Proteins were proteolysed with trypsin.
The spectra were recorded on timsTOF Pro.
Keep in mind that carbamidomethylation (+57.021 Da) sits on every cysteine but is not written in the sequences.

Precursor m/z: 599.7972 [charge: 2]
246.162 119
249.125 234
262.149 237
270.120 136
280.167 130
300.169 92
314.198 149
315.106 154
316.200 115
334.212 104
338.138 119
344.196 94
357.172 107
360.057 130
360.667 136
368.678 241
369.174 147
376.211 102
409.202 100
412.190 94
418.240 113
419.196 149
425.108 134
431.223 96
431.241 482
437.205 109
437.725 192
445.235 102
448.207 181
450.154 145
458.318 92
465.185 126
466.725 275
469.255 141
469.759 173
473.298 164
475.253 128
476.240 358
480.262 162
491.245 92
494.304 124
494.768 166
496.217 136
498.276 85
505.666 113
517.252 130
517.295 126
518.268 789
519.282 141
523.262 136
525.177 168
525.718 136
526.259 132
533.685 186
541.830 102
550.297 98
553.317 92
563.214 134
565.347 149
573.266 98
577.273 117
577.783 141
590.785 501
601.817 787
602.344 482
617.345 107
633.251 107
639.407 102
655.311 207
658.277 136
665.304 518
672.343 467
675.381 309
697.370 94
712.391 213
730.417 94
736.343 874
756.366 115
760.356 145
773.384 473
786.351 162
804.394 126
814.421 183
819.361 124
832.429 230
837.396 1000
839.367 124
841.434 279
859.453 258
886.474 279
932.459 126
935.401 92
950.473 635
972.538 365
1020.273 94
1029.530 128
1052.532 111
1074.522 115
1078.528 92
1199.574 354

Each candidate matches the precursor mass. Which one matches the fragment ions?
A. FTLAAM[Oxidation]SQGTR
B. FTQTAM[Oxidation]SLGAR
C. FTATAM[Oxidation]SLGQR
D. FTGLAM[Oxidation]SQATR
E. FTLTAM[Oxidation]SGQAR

E.

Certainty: 0.99
Fragment assignments: 249.13: b2; 334.21: a3; 344.20: b3-H2O; 368.68: y7++; 419.20: y8++; 431.24: y4; 517.25: y10-H2O++; 518.27: y5; 526.26: y10++; 590.79: p-H2O++; 665.30: y6; 672.34: y7-CH4SO; 736.34: y7; 837.40: y8; 886.47: y9-CH4SO; 932.46: y9-H2O; 950.47: y9